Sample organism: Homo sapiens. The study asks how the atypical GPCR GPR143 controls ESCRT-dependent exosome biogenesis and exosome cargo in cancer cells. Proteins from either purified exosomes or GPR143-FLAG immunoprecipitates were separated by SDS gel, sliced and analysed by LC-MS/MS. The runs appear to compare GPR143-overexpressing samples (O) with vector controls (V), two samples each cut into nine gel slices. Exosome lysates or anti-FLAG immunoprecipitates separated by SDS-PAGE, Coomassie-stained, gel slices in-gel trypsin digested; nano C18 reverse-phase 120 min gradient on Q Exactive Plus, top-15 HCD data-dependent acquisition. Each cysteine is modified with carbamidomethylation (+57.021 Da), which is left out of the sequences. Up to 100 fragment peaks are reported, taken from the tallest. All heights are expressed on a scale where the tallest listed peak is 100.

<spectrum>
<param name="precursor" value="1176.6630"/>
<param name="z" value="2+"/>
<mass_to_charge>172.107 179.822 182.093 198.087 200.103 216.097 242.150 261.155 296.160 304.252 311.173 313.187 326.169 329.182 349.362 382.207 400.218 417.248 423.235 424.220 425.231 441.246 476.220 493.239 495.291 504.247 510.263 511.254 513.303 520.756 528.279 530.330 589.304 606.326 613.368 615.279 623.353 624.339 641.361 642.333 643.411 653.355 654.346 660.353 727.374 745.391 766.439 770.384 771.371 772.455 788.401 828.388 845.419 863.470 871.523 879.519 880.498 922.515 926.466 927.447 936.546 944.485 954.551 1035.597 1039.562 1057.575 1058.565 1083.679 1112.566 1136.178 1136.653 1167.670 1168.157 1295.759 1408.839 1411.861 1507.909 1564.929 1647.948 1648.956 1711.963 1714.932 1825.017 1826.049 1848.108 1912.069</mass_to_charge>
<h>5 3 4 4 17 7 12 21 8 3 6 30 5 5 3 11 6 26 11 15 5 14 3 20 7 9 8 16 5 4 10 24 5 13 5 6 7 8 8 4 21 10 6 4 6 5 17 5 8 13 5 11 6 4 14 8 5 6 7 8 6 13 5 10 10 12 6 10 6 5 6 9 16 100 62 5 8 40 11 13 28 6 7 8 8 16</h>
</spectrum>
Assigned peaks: y2 = 261.155 | y4 = 417.248 | y5 = 530.330 | y6 = 643.411 | y7 = 772.455 | y8 = 871.523 | y10 = 1083.679 | y12 = 1295.759 | y13 = 1408.839 | y14 = 1507.909 | y15 = 1564.929 | y16 = 1711.963 | y18 = 1912.069 | b2 = 200.103 | b3 = 313.187 | b4 = 441.246 | b5 = 528.279 | b6 = 641.361 | b7 = 788.401 | b8 = 845.419 | b9 = 944.485 | b10 = 1057.575 | y4-NH3 = 400.218 | y5-NH3 = 513.303 | y16-CH4SO = 1647.948 | b2-H2O = 182.093 | b3-NH3 = 296.160 | b4-H2O = 423.235 | b4-NH3 = 424.220 | b5-H2O = 510.263 | b5-NH3 = 511.254 | b6-H2O = 623.353 | b6-NH3 = 624.339 | b7-H2O = 770.384 | b7-NH3 = 771.371 | b8-NH3 = 828.388 | b9-CH4SO = 880.498 | b10-H2O = 1039.562 | a2 = 172.107 | a6 = 613.368 | parent-NH3 2+ = 1168.157 | QS-H2O internal = 198.087 | QS internal = 216.097 | LQ internal = 242.150 | LQS-H2O internal = 311.173 | LPD internal = 326.169 | LQS internal = 329.182 | QSLM[Oxidation] internal = 476.220 | PDLVVE internal = 653.355 | b4-NH3 M+1 = 425.231 | b10 M+1 = 1058.565 | y16-CH4SO M+1 = 1648.956
Potential peptides:
#1 QALQSLM[Oxidation]GVLPDLVVEILGVNK, probability 0.99
PTMs: oxidation on M7 | Formula: C105H182N26O32S | Intensity explained: 75% | Source protein: Sorting nexin-19 (SNX19, Q92543) | Residues: 909-930 | Species: Homo sapiens | Stretches of unproven order: Q1-A2, P11-D12, L13-V14, G19-V20, N21-K22